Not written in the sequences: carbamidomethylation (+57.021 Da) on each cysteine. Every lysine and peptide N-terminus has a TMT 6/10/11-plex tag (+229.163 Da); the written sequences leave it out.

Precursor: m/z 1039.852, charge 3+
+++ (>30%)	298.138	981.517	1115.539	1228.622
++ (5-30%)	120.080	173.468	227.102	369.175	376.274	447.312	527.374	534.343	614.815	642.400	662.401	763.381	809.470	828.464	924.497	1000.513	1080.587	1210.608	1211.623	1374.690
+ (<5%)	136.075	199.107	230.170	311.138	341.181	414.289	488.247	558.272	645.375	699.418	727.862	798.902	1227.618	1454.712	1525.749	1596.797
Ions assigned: 376.274 = y1; 447.312 = y2; 534.343 = y3; 662.401 = y4; 809.470 = y5; 924.497 = y6; 981.517 = y7; 1080.587 = y8; 1211.623 = y9; 1374.690 = y10; 414.289 = b2; 527.374 = b3; 642.400 = b4; 699.418 = b5; 828.464 = b6; 1000.513 = b8; 1115.539 = b9; 1228.622 = b10; 1454.712 = b12; 1525.749 = b13; 1596.797 = b14; 645.375 = y4-NH3; 1210.608 = b10-H2O; 199.107 = int PE-CO; 227.102 = int PE; 298.138 = int PEA; 311.138 = int FY; 369.175 = int PEAA; 120.080 = F immonium; 136.075 = Y immonium; 230.170 = cleaved tag
Likeliest peptide: AILN[+0.9840]GEGDDLPEAAFYMVGDFQSAK
How sure: confident
Not ruled out: none found
PTMs: deamidation on N4; Elemental formula: C134[13C]8H215N29[15N]2O45S; Calculated monoisotopic mass: 3116.5418 Da; Matched intensity: 92%; Backbone bonds with an ion: 21 of 24; Taxon: Chaetomium thermophilum; Observed mass: 3116.534 Da

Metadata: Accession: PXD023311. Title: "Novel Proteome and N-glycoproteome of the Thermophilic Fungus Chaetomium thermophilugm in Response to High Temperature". Origin (species): Thermochaetoides thermophila. The sample: strain: CGMCC 3.17990; material: mycelium; medium: CCM medium; time: 3 days growth; temperature: 30, 50 and 55 °C mixed in one TMT set; fraction: 12. The protein sample was treated with trypsin for digestion. For these measurements the instrument was Q Exactive Plus and fragmentation was done by HCD.